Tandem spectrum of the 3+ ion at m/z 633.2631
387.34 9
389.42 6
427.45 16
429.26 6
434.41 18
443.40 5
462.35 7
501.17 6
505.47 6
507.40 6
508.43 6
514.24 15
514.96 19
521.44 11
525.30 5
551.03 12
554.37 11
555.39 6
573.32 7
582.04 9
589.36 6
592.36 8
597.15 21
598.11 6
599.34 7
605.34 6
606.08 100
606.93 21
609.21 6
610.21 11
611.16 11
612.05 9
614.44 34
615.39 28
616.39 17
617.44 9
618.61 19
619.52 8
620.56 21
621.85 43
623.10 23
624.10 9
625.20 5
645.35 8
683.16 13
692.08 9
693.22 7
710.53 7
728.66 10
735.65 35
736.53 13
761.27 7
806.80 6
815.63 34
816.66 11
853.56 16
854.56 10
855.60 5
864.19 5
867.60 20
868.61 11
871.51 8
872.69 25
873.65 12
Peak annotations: 429.26 -> b4; 434.41 -> y7^2; 514.24 -> y8^2; 599.34 -> y4; 614.44 -> y15^3; 645.35 -> b6; 692.08 -> y11^2; 735.65 -> y12^2; 815.63 -> y13^2; 867.60 -> y7; 868.61 -> y7 13C; 871.51 -> b8; 872.69 -> y14^2
Sequence: GPNC(+57.02)SEPEC(+57.02)PGNC(+71.04)HLR (prob. 0.65)

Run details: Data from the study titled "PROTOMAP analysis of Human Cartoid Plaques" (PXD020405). This one is from Homo sapiens. Recorded for this sample: material: carotid atherosclerotic plaque tissue; clinical group: carotid atherosclerosis; method: SDS-PAGE in-gel tryptic digest, label-free LC-MS/MS; fraction: gel band 2. Digestion enzyme: trypsin. How were the ions fragmented? By CID. Fragment masses are of low resolution, good to about 0.5 m/z.